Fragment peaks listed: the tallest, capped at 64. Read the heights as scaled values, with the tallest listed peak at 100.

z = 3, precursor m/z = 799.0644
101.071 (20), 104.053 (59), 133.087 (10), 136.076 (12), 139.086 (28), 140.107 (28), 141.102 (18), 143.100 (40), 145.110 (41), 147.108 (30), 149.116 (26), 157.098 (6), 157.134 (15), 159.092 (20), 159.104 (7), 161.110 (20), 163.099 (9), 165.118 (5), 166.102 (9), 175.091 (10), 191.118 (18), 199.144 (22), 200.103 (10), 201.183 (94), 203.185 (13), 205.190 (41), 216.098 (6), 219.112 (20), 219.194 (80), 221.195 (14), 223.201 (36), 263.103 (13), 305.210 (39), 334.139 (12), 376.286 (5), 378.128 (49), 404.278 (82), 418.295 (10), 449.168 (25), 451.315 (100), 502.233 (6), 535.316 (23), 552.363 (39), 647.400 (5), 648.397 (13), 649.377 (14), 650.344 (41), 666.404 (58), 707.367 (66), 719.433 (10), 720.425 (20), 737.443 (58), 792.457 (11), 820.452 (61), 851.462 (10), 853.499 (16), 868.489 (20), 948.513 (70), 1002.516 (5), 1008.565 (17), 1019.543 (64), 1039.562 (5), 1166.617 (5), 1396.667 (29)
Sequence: [+304.2054]-VMDGLQAFDDMMANTK[+304.2054] (secure, 99%)
Modified residues: an iTRAQ 8-plex tag on the N-terminus and an iTRAQ 8-plex tag on K16
Formula: C88[13C]14H167N25[15N]2O32S3
Error: -5.4 ppm
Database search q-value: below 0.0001
Taxon: Acanthochromis polyacanthus
Residues whose order the peaks leave open: none
Ion assignments:
* 451.315 = y1
* 404.278 = b1
* 948.513 = b6
* 707.367 = b4
* 1019.543 = b7
* 820.452 = b5
* 104.053 = imm. M
* 737.443 = y4
* 666.404 = y3
* 378.128 = internal FDD
* 650.344 = b3
* 305.210 = whole tag
* 552.363 = y2
* 1396.667 = b10
* 449.168 = internal AFDD
* 535.316 = b2
* 868.489 = y5
* 219.112 = internal AF
* 101.071 = imm. Q
* 720.425 = y4-NH3
* 191.118 = internal AF-CO
* 649.377 = y3-NH3
* 648.397 = y3-H2O
* 263.103 = internal FD
* 334.139 = internal AFD
* 792.457 = a5
* 719.433 = y4-H2O
* 200.103 = internal QA
* 851.462 = y5-NH3
* 216.098 = internal NT
* 376.286 = a1
* 1002.516 = b7-NH3
* 1166.617 = b8

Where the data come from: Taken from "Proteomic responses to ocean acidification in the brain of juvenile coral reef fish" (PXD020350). The sample was taken from Acanthochromis polyacanthus. Sample details: material: whole brain; time: juvenile, 5 weeks old; extract: protein, tryptic peptides, SCX fractionated; mixed channels: control and elevated CO2 (short-term, long-term, inter-generational) for sensitive and tolerant parental phenotypes. Proteins were subjected to digestion with trypsin. The measurements were made on Q Exactive HF.